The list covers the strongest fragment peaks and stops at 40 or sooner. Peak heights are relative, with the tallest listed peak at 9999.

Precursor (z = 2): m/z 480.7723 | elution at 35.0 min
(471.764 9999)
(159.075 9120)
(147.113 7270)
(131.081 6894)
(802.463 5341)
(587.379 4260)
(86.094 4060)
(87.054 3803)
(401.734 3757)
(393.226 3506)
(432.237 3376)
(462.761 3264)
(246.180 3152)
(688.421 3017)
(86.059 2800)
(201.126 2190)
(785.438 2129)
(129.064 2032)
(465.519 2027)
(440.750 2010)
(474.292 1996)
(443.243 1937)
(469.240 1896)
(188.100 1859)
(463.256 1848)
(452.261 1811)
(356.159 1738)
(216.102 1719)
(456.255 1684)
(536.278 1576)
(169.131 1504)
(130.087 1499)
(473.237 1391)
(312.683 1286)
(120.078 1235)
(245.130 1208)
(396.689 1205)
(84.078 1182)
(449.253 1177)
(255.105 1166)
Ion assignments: 147.113 y_1 +K | 246.180 y_2 +V | 474.292 y_4 +DL | 587.379 y_5 +I | 688.421 y_6 +T | 802.463 y_7 +N | 401.734 y_7(2+) | 452.261 y_8(2+) +T | 159.075 b_2 +GT | 130.087 y_1-17 | 785.438 y_7-17 | 393.226 y_7-17(2+) | 255.105 b_3-18 | 356.159 b_4-18 | 469.240 b_5-18 | 131.081 a_2 | 471.764 prec-18(2+) | 86.094 imm. L/I | 87.054 imm. N
ID: GTNTIDLVK
Confidence: high, 99%
Error: +1.3 ppm
Intensity explained: 66%
Bonds covered: 7 of 8
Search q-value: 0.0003
Order not shown by the fragments: D6-L7

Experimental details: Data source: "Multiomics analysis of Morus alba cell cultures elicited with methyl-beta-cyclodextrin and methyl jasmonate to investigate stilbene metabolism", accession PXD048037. Species of origin: Morus alba. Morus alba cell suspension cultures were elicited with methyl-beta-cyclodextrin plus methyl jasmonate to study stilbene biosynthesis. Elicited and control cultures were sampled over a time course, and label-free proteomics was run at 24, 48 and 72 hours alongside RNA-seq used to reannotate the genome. Sample conditions: material: suspension culture cells; extract: total protein, phenol extraction, tryptic digest. Digested with trypsin. Instrument and fragmentation method: 6550 iFunnel Q-TOF LC/MS, CID.